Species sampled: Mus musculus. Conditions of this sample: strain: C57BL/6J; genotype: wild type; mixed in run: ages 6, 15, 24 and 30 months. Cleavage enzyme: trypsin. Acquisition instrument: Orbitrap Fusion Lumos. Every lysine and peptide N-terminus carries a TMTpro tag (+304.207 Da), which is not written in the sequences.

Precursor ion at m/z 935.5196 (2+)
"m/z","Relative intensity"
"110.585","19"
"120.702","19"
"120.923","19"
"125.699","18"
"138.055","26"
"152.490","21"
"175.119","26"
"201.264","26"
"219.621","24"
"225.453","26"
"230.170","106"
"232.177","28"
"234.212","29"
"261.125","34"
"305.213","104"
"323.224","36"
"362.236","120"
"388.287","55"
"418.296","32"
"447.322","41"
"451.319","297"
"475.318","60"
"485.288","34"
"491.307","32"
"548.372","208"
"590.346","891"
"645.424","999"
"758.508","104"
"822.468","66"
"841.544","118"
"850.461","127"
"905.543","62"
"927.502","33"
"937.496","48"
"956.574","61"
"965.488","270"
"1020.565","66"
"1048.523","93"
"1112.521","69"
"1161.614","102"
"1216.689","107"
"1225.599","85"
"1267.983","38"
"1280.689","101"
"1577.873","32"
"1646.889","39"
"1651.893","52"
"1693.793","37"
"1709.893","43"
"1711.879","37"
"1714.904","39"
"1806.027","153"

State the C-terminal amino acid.
Lysine, K.

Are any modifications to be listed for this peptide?
Yes, the following: deamidation on N6 and oxidation on M7.

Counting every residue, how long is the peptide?
Its length is 11 residues.

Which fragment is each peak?
645.424 y3, 590.346 b3, 451.319 y1, 965.488 b6, 548.372 y2, 850.461 b5, 362.236 b1, 841.544 y5-CH4SO, 1216.689 y8-CH4SO, 758.508 y4, 305.213 cleaved tag, 1161.614 b8-CH4SO, 1280.689 y8, 1048.523 b7-CH4SO, 1225.599 b8, 1112.521 b7, 822.468 a5, 1020.565 y6, 905.543 y5, 956.574 y6-CH4SO, 475.318 b2, 937.496 a6, 447.322 a2, 261.125 PY internal

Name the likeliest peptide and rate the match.
1. GLDPYN(deam)M(ox)LPPK (confidence 99%)

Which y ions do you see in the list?
y1, y2, y3, y4, y5, y6 and y8.

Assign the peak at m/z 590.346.
m/z 590.346 is assigned as b3, that is, the first 3 residues (GLD), charge 1+.